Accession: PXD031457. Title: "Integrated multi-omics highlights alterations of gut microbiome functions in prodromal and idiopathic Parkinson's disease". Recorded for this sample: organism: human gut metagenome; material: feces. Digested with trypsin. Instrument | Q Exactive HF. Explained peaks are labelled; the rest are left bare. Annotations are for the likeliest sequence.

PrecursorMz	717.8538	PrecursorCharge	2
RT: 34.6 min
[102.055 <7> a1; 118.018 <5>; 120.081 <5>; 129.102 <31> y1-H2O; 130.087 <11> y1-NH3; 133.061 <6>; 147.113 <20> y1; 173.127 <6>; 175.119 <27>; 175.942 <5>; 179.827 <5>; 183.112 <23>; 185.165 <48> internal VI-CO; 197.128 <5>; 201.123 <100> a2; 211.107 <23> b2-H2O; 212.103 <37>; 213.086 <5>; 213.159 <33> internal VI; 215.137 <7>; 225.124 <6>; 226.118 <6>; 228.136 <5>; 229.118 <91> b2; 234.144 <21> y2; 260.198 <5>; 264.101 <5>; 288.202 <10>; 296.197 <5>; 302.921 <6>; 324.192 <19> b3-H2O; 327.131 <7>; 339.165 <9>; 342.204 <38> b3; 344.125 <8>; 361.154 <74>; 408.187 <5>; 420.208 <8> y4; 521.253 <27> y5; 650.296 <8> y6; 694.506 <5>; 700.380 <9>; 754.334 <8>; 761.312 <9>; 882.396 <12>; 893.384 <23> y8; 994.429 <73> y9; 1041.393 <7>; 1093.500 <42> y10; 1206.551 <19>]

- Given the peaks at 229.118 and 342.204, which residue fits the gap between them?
  A residue mass of 113.084, that of leucine or isoleucine (L/I), matches the observed gap of 113.086.

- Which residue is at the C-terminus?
  Residue: lysine (K).

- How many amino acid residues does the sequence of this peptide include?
  Its length is 13 residues.

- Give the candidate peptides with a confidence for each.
    EVIVTDQETGESK, probability 0.99

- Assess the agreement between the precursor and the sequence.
  We calculate m/z 717.8516, so the error is +3.1 ppm.

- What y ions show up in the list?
  y1, y2, y4, y5, y6, y8, y9 and y10.

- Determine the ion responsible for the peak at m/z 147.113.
  m/z 147.113 is due to y1, that is, the last residue (K), charge 1+.

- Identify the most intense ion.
  The peak at m/z 201.123 comes from a2, that is, the first 2 residues (EV), charge 1+, minus CO.